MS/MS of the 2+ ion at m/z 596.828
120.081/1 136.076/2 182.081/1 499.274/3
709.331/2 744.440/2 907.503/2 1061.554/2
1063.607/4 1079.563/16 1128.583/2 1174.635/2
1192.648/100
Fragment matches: 744.44 y6, 907.50 y7, 1063.61 y8, 709.33 b5, 1061.55 b8, 1192.65 precursor, 136.08 immonium Y
Top candidate: ERYPYPVRL
Estimated confidence: 0.90
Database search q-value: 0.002
Order not fixed by the main ion series: P4-Y5, P6-R8

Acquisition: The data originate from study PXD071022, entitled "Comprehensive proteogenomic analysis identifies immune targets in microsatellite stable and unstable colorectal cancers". This one is from Homo sapiens. Sample conditions: material: primary tumor tissue (colon); clinical group: colorectal adenocarcinoma; extract: HLA class I peptides (W6/32 immunoprecipitation). Enzyme: none (no digestion step). For these measurements the instrument was Orbitrap Ascend.